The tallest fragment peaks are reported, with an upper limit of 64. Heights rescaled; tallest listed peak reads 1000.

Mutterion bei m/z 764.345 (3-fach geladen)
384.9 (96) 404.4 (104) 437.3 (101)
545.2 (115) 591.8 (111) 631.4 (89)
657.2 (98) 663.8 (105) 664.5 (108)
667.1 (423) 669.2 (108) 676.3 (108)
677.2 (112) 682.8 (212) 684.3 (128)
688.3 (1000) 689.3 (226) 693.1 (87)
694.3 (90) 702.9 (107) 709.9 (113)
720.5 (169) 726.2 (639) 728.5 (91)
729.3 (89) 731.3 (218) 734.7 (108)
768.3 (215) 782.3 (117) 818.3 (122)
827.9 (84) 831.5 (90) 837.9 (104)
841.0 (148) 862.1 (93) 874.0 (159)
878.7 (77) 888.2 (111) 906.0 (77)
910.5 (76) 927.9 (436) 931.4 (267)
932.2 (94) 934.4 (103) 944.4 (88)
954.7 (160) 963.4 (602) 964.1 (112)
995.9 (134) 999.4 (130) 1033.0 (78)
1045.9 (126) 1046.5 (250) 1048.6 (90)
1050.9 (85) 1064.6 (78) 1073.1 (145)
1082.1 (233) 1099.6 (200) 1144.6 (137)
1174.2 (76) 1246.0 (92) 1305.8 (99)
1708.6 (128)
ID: DLHAMAEM[Oxidation]MAENYHNIWAK [55%]; or DLHAMAEMM[Oxidation]AENYHNIWAK [20%]; or DLHAM[Oxidation]AEMMAENYHNIWAK [20%]
Annotated peaks, taking the likeliest candidate: 404.4 = y3 +WAK; 631.4 = y5 +NI; 931.4 = y7 +YH; 927.9 = y15^2; 963.4 = y16^2 +A; 726.2 = y18^3 +LH; 437.3 = b4; 1046.5 = b9; 888.2 = b15^2; 944.4 = b16^2 +I; 1073.1 = b18^2 +WA; 878.7 = b15-18^2; 384.9 = b7^2 or y6^2; 768.3 = y6 or b7; 932.2 = y7 13C

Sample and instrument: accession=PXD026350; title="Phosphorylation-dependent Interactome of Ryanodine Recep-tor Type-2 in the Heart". The biological source of the sample is Mus musculus. Sample conditions: material: heart ventricle lysate. Peptides were produced with trypsin as the protease. Acquisition: CID on LTQ Orbitrap Discovery. Fragment tolerance: 0.5 m/z.